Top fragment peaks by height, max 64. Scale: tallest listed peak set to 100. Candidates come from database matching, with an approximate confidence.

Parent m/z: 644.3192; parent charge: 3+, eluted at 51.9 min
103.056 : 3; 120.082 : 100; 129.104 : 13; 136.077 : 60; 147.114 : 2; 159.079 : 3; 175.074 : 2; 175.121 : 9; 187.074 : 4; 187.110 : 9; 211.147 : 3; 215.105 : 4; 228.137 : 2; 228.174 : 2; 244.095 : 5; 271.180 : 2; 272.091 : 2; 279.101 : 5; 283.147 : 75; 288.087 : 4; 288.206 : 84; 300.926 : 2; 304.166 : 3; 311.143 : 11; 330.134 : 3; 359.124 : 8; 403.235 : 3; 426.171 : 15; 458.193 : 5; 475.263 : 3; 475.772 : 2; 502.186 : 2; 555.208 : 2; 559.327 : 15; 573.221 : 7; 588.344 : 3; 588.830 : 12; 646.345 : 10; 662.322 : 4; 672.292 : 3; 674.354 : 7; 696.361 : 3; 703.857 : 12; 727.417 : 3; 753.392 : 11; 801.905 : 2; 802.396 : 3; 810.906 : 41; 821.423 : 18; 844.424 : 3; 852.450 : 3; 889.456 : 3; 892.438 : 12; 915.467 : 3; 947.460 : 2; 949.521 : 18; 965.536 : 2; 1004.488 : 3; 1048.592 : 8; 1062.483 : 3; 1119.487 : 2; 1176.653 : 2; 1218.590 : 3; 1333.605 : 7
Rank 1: FYDVDDGAVKFDGVDIR
How sure: very high
Modifications: none | Formula: C87H127N21O29 | Monoisotopic mass: 1929.9109 Da | Mass error: +12.9 ppm | Backbone bonds with an ion: 14 of 16 | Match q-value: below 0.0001 | Residues the ladder does not order: G7-A8, G13-V14
Peaks accounted for: y1+ at 175.121, y2+ at 288.206, y3+ at 403.235, y5+ at 559.327, y6+ at 674.354, y7+ at 821.423, y8+ at 949.521, y8++ at 475.263, y9+ at 1048.592, y11+ at 1176.653, y11++ at 588.830, y12++ at 646.345, y13++ at 703.857, y14++ at 753.392, y15++ at 810.906, y16++ at 892.438, b2+ at 311.143, b3+ at 426.171, y2-NH3+ at 271.180, y15-H2O++ at 801.905, y15-NH3++ at 802.396, a2+ at 283.147, internal DV-CO at 187.110, internal DV at 215.105, internal GAV at 228.137, internal VK at 228.174, internal DGA at 244.095, internal YD at 279.101, internal DDG at 288.087, internal DVD at 330.134, internal DDGA at 359.124, imm(F) at 120.082, imm(Y) at 136.077

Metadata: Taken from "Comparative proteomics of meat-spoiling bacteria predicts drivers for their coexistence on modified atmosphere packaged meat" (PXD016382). Recorded for this sample: material: bacterial cells; medium: meat simulation medium; time: exponential growth phase. The sample was digested using trypsin. Which instrument and fragmentation? Q Exactive HF-X and HCD.